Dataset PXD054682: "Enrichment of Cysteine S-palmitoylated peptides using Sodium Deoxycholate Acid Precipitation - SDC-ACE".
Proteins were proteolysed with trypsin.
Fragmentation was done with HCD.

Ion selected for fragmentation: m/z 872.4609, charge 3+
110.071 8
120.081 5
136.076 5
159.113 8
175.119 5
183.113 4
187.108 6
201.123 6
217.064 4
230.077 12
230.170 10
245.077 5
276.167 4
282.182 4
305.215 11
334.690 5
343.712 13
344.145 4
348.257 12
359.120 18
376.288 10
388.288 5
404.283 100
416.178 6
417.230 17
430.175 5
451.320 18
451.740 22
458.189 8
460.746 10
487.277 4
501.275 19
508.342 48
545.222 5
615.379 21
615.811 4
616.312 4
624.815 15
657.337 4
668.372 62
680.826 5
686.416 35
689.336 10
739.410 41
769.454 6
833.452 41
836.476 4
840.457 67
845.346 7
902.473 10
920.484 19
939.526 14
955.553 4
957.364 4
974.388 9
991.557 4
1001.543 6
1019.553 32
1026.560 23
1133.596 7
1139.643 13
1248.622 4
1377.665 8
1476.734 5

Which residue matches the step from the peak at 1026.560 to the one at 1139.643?
The gap amounts to 113.083; the matching residue is leucine or isoleucine (L/I) at residue mass 113.084.

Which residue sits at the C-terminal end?
Lysine (K)

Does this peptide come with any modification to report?
Yes, as follows: a TMTpro tag on the N-terminus, oxidation on M5, carbamidomethylation on C17 and a TMTpro tag on K19.

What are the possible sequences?
[+304.2071]-VPNAM[+15.9949]SVNDEVLSVTAC[+57.0215]GK[+304.2071] (0.99)

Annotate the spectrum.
{"451.320": "y1", "508.342": "y2", "668.372": "y3", "334.690": "y3^2", "739.410": "y4", "840.457": "y5", "939.526": "y6", "1026.560": "y7", "1139.643": "y8", "404.283": "b1", "615.379": "b3", "686.416": "b4", "833.452": "b5", "920.484": "b6", "1019.553": "b7", "1133.596": "b8", "1248.622": "b9", "1377.665": "b10", "1476.734": "b11", "769.454": "b5-CH4SO", "902.473": "b6-H2O", "955.553": "b7-CH4SO", "1001.543": "b7-H2O", "376.288": "a1", "991.557": "a7", "159.113": "int SV-CO", "183.113": "int LS-H2O", "187.108": "int SV", "201.123": "int LS", "230.077": "int ND", "245.077": "int DE", "344.145": "int DEV", "359.120": "int NDE", "416.178": "int SVND", "430.175": "int PNAM[+15.9949]", "458.189": "int VNDE", "305.215": "intact tag"}